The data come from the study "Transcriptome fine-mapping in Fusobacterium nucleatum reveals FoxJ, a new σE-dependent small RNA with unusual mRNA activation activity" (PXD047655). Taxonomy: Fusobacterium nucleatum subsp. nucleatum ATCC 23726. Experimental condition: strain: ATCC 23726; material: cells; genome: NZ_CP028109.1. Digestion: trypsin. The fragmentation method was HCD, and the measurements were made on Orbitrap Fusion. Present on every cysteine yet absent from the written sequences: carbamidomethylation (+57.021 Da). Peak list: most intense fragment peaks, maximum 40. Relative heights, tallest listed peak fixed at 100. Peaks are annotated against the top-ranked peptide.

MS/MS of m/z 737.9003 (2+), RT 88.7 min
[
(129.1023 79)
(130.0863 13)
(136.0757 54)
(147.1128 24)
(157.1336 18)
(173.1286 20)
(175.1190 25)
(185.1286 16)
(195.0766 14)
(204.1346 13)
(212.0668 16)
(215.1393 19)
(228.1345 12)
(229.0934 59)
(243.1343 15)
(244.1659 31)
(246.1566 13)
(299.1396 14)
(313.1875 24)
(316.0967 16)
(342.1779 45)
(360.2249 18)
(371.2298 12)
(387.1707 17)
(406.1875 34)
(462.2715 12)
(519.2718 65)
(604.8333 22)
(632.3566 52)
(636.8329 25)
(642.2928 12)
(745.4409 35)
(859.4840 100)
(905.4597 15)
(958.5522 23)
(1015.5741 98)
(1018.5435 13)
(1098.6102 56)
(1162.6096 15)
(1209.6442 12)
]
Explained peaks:
y1: 175.1190
y2: 246.1566
y3: 406.1875
y4: 519.2718
y5: 632.3566
y6: 745.4409
y7: 859.4840
y8: 958.5522
y9: 1015.5741
y10: 1162.6096
b2: 185.1286
b3: 313.1875
y10-CH4SO: 1098.6102
a2: 157.1336
internal NL: 228.1345
Proposed peptide: LAQM(ox)GVNLILCAR (confidence 99%)
Mods: oxidation on M4
Formula: C62H111N19O18S2
Calculated monoisotopic mass: 1473.7796 Da
Protein match: Oxidoreductase, short chain dehydrogenase/reductase family protein (sdh2, D5RB91)
Position in protein: 28-40
Taxon: Fusobacterium nucleatum